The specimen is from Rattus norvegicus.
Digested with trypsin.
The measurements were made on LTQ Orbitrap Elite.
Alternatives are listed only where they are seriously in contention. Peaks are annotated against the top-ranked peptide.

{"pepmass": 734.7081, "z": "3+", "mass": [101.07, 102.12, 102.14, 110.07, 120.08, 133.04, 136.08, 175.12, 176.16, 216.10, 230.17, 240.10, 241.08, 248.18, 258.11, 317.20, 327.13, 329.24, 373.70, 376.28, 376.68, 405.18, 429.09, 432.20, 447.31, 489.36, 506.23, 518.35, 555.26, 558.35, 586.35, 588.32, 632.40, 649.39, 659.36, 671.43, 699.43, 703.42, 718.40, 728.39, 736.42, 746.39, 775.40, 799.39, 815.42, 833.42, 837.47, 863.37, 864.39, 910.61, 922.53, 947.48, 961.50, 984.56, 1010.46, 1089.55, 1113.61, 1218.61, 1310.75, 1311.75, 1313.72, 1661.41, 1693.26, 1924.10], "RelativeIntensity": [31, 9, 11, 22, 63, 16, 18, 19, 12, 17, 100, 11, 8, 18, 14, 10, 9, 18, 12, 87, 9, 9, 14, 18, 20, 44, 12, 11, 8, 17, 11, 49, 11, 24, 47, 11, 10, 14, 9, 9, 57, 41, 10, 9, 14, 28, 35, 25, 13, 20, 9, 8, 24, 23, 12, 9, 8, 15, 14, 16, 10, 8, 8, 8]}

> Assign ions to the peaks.
376.28 y1 +K[+229.1629] | 489.36 y2 +L | 649.39 y3 +C[+57.0215] | 736.42 y4 +S | 837.47 y5 +T | 329.24 b1 +[+229.1629]-V | 588.32 b4 +GSD | 659.36 b5 +A | 746.39 b6 +S | 833.42 b7 +S | 799.39 y12-NH3^2+ | 216.10 int SQ | 240.10 int QE-H2O | 258.11 int QE | 405.18 int QEF | 101.07 imm. Q | 120.08 imm. F | 133.04 imm. C(cam) | 230.17 cleaved tag

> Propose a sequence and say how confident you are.
[+229.1629]-VGSDASSQQEFTSC[+57.0215]LK[+229.1629] (confident)

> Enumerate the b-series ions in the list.
b1, b4, b5, b6 and b7.

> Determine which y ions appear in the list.
y1, y2, y3, y4 and y5.

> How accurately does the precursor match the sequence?
The computed m/z is 734.7086; the error is therefore -0.7 ppm.